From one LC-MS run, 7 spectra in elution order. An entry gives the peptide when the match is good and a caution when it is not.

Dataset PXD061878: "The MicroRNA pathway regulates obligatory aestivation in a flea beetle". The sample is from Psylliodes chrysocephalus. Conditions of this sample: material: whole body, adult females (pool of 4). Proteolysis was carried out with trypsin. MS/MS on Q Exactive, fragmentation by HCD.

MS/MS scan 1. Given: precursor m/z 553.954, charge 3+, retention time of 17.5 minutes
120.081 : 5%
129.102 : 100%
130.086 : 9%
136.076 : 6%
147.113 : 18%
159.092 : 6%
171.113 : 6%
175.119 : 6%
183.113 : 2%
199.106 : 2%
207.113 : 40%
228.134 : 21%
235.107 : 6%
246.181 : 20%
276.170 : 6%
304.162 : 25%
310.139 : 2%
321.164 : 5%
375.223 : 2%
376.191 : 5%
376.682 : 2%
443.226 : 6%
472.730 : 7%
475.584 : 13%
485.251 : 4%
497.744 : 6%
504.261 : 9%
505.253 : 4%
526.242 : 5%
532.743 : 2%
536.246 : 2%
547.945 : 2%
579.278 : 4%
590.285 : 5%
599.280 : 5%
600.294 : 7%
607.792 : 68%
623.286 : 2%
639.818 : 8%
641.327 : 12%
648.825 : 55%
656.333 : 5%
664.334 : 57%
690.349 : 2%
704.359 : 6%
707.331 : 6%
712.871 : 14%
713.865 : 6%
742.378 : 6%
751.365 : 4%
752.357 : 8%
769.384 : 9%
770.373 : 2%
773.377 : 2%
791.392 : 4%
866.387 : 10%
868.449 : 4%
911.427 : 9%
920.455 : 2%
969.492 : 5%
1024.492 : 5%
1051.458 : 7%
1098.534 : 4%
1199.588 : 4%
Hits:
  SFKPTETVQHEEVK picked at isotope +1 (very strong, 99%)
Mods: none
Formula: C73H115N19O25
Share of listed intensity explained: 62%
Peak labels: y1-H2O 129.10, y11(2+) 648.83, a2 207.11, internal-VQ 228.13, y2 246.18, y1 147.11, y12(2+) 712.87, y12(3+) 475.58, y5 641.33, y1-NH3 130.09, y6 769.38, y4 504.26, y11-H2O(2+) 639.82, y6-NH3 752.36, y10(2+) 600.29, internal-FK 276.17, internal-PT-CO 171.11, b4-NH3 443.23, b12(2+) 707.33, y12-NH3(2+) 704.36, b2 235.11, immonium F 120.08, y6-H2O(2+) 376.19, y5(2+) 321.16, y8 969.49, y10 1199.59, y7 868.45, y8(2+) 485.25, b7 791.39, y9 1098.53, y6-H2O 751.37, internal-PT 199.11, y6-NH3(2+) 376.68, b6 690.35, b7-H2O 773.38, p-NH3(3+) 547.95, y3 375.22

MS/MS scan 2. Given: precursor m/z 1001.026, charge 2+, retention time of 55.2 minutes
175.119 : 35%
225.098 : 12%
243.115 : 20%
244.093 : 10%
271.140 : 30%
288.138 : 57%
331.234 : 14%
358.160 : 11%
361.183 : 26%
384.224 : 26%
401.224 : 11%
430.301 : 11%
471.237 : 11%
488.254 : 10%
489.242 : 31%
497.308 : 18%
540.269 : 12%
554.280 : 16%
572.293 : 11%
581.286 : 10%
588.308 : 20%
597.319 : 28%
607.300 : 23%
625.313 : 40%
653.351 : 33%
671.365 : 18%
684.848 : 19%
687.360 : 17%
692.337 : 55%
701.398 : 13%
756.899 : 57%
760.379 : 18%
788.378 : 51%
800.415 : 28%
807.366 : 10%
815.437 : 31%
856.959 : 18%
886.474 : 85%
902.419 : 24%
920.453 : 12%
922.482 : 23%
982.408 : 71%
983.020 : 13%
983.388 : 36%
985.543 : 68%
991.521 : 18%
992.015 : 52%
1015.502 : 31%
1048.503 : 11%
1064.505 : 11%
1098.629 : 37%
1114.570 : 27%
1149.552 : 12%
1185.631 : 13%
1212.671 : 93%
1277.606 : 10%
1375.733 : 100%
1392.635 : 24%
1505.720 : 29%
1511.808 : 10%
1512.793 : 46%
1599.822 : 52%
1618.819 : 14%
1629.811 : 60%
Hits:
  GVMLSHYNLVANLVQGER picked at isotope +1 (very strong, 99%)
Mods: none
Formula: C87H142N26O26S
Share of listed intensity explained: 64%
Peak labels: y12 1375.73, y11 1212.67, y8 886.47, y9 985.54, b3 288.14, y13(2+) 756.90, p-NH3(2+) 992.02, y14 1599.82, b7 788.38, y13 1512.79, b6 625.31, y10 1098.63, y1 175.12, b9 1015.50, y7 815.44, y4 489.24, a6 597.32, y14(2+) 800.42, b10 1114.57, y3 361.18, b8 902.42, y16(2+) 922.48, b6-H2O 607.30, y5 588.31, a7 760.38, p-H2O(2+) 991.52, y15(2+) 856.96, y6 701.40, internal-SH 225.10, b4 401.22, b14 1511.81, b5 488.25

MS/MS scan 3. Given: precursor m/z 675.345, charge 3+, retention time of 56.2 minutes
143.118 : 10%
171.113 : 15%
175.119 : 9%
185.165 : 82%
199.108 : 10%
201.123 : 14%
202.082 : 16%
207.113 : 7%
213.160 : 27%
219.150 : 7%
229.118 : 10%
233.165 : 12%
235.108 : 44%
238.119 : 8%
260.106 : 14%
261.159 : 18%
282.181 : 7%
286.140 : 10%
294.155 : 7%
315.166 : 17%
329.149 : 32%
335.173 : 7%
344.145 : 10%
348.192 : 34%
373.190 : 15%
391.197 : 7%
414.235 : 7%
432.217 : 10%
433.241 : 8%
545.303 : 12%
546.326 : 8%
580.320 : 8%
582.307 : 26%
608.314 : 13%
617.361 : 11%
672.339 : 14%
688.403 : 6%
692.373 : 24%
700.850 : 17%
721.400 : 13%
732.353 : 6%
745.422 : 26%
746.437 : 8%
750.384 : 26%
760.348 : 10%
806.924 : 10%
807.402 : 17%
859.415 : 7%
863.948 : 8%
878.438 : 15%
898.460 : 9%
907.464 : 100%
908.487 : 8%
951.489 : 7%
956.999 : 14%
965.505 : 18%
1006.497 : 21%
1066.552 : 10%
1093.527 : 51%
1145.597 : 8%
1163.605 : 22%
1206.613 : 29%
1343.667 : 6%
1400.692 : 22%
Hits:
  VC(cam)LLGC(cam)GVPTGYGAALNTAK picked at isotope +2 (very strong, 99%)
Mods: carbamidomethylation on C2 and carbamidomethylation on C6
Formula: C87H144N24O27S2
Share of listed intensity explained: 20%
Peak labels: y12(2+) 582.31, y8 745.42, y12 1163.61, y10 965.51, b3 373.19, y2-NH3 201.12, b2 260.11, y6 617.36, b7 760.35, y11 1066.55, y9 908.49, y4 433.24, y5 546.33, y12-H2O 1145.60, b8 859.42, a7 732.35, y7 688.40

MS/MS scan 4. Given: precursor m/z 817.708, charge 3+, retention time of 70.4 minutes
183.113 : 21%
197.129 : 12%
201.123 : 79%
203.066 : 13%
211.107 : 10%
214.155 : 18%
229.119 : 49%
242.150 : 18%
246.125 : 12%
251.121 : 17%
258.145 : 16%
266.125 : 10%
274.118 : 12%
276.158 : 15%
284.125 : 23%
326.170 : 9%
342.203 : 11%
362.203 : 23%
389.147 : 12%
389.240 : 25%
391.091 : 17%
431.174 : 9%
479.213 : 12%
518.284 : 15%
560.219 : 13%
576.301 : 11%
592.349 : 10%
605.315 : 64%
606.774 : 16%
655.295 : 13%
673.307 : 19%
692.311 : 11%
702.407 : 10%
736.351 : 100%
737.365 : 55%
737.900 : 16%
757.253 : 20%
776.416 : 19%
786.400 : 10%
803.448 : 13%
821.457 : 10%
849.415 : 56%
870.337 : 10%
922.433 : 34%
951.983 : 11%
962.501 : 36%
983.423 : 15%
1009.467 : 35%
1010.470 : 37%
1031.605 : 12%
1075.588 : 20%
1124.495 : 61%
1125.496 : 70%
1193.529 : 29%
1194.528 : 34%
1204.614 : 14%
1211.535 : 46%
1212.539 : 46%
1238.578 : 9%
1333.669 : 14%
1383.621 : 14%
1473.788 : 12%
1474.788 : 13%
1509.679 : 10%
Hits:
  EVLIHQTC(cam)DDIDSWMSELEK picked at isotope +3 (very strong, 99%)
Mods: carbamidomethylation on C8
Formula: C104H162N26O38S2
Share of listed intensity explained: 59%
Peak labels: y6 736.35, a2 201.12, y9 M+1 1125.50, y5 605.32, y9 1124.50, b2 229.12, b10 M+1 1212.54, b10 1211.54, y8 M+1 1010.47, y8 1009.47, y7 922.43, b10-H2O M+1 1194.53, b10-H2O 1193.53, y3 389.24, internal-C(cam)DD 391.09, y2-H2O 258.15, y2 276.16, y4 518.28, internal-DS 203.07, b7-H2O 803.45, internal-DSW 389.15, internal-SW-CO 246.13, internal-SW 274.12, b3 342.20, b2-H2O 211.11, internal-HQ 266.13, b7 821.46, b5 592.35

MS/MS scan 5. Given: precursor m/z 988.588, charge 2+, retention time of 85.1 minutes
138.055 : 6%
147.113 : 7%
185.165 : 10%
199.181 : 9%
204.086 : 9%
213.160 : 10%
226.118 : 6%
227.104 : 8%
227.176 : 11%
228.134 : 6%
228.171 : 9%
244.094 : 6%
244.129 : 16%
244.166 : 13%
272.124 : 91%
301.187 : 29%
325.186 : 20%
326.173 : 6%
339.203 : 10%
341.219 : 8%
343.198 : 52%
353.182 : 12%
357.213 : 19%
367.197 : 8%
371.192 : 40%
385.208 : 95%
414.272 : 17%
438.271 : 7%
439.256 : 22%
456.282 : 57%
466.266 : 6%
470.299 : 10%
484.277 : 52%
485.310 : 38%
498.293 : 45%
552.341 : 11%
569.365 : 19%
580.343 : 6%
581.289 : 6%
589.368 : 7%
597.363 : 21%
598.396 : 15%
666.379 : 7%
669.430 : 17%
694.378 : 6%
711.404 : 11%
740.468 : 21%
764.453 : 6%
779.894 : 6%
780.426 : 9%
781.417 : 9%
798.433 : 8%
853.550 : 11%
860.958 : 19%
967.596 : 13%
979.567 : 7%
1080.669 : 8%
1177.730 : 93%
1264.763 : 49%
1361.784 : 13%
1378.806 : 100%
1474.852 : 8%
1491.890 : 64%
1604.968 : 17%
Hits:
  VN(deam)GVIINSPLNLAAIALGPK picked at isotope +1 (strong, 90%)
Mods: deamidation on N2
Formula: C90H155N23O26
Share of listed intensity explained: 85%
Peak labels: y14 1378.81, internal-N(deam)GVI 385.21, y12 1177.73, b3 272.12, y15 1491.89, a5 456.28, b5 484.28, a4 343.20, y13 1264.76, b4 371.19, y5 485.31, y3 301.19, y8 740.47, b6 597.36, internal-PLN 325.19, a6 569.37, y4 414.27, y7 669.43, y16 1604.97, a3 244.13, y6 598.40, y2 244.17, y14-NH3 1361.78, y10 967.60, b4-H2O 353.18, internal-II 227.18, y9 853.55, b7 711.40, internal-VI 213.16, internal-VI-CO 185.17, internal-ALGP 339.20, b8-NH3 781.42, b8-H2O 780.43, internal-II-CO 199.18, b8 798.43, internal-IIN 341.22, y11 1080.67, y15-NH3 1474.85, internal-PLNL 438.27, y12(2+) 589.37, p-NH3(2+) 979.57, y1 147.11, b5-H2O 466.27, b7-NH3 694.38, internal-IN 228.13, internal-PLNLAA 580.34

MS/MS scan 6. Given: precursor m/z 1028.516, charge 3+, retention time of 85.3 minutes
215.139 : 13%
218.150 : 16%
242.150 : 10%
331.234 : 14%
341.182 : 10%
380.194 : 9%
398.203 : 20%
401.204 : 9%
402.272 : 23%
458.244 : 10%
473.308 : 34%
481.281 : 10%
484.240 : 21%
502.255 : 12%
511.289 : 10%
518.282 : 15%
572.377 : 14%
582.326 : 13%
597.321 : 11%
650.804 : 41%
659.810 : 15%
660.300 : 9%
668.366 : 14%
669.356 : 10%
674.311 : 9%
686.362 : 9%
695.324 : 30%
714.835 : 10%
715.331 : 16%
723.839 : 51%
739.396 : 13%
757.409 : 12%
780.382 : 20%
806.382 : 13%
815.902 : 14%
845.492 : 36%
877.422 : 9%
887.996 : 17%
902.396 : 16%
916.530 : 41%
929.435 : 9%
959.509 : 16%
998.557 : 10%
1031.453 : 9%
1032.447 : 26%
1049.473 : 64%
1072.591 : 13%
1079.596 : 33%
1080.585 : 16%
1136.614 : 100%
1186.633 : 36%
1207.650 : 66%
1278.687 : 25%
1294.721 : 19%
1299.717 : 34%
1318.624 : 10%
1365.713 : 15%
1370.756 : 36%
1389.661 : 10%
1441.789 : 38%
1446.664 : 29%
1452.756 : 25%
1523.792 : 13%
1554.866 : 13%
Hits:
  IAIC(cam)SENNFPTAAGLASSAAGYAC(cam)LVAALAK picked at isotope +1 (very strong, 99%)
Mods: carbamidomethylation on C4 and carbamidomethylation on C24
Formula: C134H216N36O43S2
Share of listed intensity explained: 50%
Peak labels: y11 1136.61, y12 1207.65, b9 1049.47, y9 916.53, y8 845.49, y5 473.31, y10 1079.60, b14 1446.66, b9-NH3 1032.45, y13 1278.69, y15 1452.76, y4 402.27, internal-PTAAG 398.20, b8 902.40, y2 218.15, y14 1365.71, y3 331.23, y6 572.38, y16 1523.79, internal-PTAAGL 511.29, internal-PTAA 341.18, b4 458.24, b12 1318.62, internal-AGL 242.15, b9-H2O 1031.45

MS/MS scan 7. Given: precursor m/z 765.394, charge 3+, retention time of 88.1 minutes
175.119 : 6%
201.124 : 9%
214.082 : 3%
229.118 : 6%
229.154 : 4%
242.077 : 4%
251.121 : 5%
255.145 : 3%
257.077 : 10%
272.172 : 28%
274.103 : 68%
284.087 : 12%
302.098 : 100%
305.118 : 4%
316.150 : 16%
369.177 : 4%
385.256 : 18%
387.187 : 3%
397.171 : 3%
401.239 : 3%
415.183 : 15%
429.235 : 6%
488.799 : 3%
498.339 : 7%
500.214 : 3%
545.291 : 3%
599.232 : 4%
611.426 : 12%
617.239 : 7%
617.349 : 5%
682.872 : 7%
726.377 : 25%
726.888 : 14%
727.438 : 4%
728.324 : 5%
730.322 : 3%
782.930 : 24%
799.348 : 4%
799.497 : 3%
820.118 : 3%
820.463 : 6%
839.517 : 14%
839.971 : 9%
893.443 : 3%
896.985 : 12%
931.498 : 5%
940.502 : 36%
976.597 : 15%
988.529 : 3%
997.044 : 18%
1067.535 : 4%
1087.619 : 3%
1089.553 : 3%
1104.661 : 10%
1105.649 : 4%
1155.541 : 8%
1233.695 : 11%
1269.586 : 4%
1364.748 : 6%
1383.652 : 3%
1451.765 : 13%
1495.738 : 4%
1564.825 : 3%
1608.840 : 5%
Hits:
  (cam)-DEISDLLSMEQHIDLIIPR (moderate, 65%)
  DE(cam)ISDLLSMEQHIDLIIPR (very weak, 5%)
  none of these (very weak, 30%)
Peak labels (first sequence): b2 302.10, a2 274.10, y16(2+) 940.50, y2 272.17, y13(2+) 782.93, y17(2+) 997.04, y3 385.26, internal-ISD 316.15, y8 976.60, b3 415.18, y12 1451.77, y5 611.43, y15(2+) 896.99, b2-H2O 284.09, y10 1233.70, y9 1104.66, internal-IS 201.12, y11(2+) 682.87, b5 617.24, y4 498.34, y11 1364.75, internal-ISDL 429.24, y1 175.12, internal-DL 229.12, y16-H2O(2+) 931.50, b12(2+) 728.32, y10(2+) 617.35, b5-H2O 599.23, b6 730.32, y17-NH3(2+) 988.53, a3 387.19, y8(2+) 488.80, y2-NH3 255.15, y9-NH3 1087.62, b3-H2O 397.17